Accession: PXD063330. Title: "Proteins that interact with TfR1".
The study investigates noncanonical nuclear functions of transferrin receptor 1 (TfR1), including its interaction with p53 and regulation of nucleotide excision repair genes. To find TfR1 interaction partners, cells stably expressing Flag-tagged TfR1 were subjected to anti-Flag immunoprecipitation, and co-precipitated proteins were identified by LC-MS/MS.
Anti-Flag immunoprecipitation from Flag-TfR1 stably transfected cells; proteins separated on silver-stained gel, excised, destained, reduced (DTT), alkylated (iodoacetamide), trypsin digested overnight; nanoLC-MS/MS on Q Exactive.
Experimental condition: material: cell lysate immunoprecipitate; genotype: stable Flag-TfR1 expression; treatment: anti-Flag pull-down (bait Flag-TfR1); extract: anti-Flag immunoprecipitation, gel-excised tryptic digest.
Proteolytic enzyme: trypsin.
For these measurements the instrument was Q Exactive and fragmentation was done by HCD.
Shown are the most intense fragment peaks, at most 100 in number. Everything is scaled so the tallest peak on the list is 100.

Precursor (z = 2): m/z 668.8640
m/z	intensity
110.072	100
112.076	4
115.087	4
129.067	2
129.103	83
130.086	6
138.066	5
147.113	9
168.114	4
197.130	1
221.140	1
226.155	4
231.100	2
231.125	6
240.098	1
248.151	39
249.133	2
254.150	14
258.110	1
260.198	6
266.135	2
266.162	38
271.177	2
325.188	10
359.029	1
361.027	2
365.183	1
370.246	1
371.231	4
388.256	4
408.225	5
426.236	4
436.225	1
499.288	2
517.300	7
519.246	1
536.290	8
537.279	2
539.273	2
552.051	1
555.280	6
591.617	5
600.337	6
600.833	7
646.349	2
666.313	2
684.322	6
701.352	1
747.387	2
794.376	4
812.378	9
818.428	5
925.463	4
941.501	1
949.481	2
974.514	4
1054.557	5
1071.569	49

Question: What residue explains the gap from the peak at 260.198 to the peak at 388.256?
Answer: The step is 128.058; glutamine (Q) has residue mass 128.059 and matches it.

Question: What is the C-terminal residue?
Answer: Lysine, i.e. K.

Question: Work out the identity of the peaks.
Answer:
mz,ion
147.113,y1
260.198,y2
388.256,y3
517.300,y4
646.349,y5
747.387,y6
818.428,y7
974.514,y8
1071.569,y9
536.290,y9^2+
600.337,y10^2+
266.162,b2
949.481,b8
539.273,b9^2+
129.103,y1-H2O
130.086,y1-NH3
370.246,y3-H2O
371.231,y3-NH3
499.288,y4-H2O
1054.557,y9-NH3
248.151,b2-H2O
249.133,b2-NH3
226.155,KP internal
231.100,TE internal
240.098,EQ-H2O internal
254.150,PK[+27.9949] internal
258.110,EQ internal
325.188,PK[+27.9949]A internal
426.236,PK[+27.9949]AT internal
555.280,PK[+27.9949]ATE internal
684.322,PK[+27.9949]ATEE internal
110.072,imm H
600.833,y10^2+ isotope

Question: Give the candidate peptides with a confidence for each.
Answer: HKPK[+27.9949]ATEEQLK - 90%

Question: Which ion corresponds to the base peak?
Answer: m/z 110.072 = imm H; the immonium ion of histidine.